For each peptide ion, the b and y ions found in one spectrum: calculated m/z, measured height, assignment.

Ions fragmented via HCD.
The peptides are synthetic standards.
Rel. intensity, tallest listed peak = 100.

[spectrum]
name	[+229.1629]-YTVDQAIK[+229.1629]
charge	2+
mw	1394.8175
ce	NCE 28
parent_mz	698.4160
    376.276 : 62 y1
    393.234 : 44 b1
    489.360 : 22 y2
    494.281 : 23 b2
    560.397 : 17 y3
    593.350 : 18 b3
    688.456 : 84 y4
    708.377 : 100 b4
    803.482 : 23 y5
    836.435 : 13 b5
    902.551 : 12 y6
    907.472 : 19 b6
    1003.599 : 21 y7
    1020.556 : 17 b7

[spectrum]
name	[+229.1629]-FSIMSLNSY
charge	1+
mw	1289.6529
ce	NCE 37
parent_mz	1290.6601
    269.113 : 1 y2
    377.239 : 37 b1
    464.271 : 100 b2
    577.355 : 64 b3
    708.395 : 59 b4
    795.427 : 51 b5
    908.511 : 7 b6
    1022.554 : 8 b7
    1109.586 : 1 b8

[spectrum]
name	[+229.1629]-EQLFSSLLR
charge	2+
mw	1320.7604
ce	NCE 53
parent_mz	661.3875
    175.119 : 84 y1
    288.203 : 8 y2
    359.213 : 61 b1
    401.287 : 4 y3
    487.271 : 100 b2
    575.351 : 3 y5
    600.355 : 50 b3
    722.420 : 3 y6
    747.424 : 14 b4
    834.456 : 8 b5
    921.488 : 2 b6
    963.562 : 1 y8

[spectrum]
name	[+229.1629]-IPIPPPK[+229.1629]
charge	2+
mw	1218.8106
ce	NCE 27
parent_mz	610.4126
    334.221 : 18 y4 2+
    343.254 : 100 b1
    376.276 : 1 y1
    439.289 : 2 y6 2+
    440.307 : 2 b2
    473.328 : 4 y2
    553.391 : 28 b3
    570.381 : 7 y3
    667.434 : 72 y4
    877.571 : 36 y6

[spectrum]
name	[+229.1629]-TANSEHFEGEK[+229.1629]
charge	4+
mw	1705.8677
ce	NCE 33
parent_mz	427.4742
    188.642 : 2 y1 2+
    376.276 : 100 y1
    419.729 : 2 y5 2+
    435.219 : 19 b6 2+
    488.258 : 3 y6 2+
    505.318 : 16 y2
    508.754 : 14 b7 2+
    562.340 : 50 y3
    573.275 : 6 b8 2+
    601.786 : 22 b9 2+
    691.382 : 24 y4
    732.373 : 3 b5
    838.451 : 10 y5
    869.431 : 3 b6

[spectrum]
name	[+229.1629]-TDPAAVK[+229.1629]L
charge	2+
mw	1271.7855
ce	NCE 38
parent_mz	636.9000
    331.218 : 11 b1
    446.245 : 100 b2
    489.360 : 17 y2
    571.353 : 11 b7 2+
    588.428 : 9 y3
    614.335 : 6 b4
    659.465 : 7 y4
    685.372 : 11 b5
    730.502 : 3 y5
    784.440 : 8 b6
    827.555 : 65 y6
    942.582 : 7 y7

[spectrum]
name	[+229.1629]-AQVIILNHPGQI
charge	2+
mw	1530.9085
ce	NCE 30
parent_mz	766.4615
    260.160 : 7 y2
    301.207 : 7 b1
    317.182 : 6 y3
    414.235 : 100 y4
    429.266 : 8 b2
    528.334 : 13 b3
    551.294 : 9 y5
    559.848 : 26 b8 2+
    608.374 : 4 b9 2+
    636.885 : 16 b10 2+
    641.418 : 23 b4
    665.337 : 5 y6
    700.914 : 42 b11 2+
    754.502 : 30 b5
    778.421 : 5 y7
    867.586 : 23 b6
    891.505 : 2 y8
    981.629 : 41 b7
    1004.589 : 2 y9
    1103.657 : 2 y10
    1118.688 : 34 b8
    1231.716 : 1 y11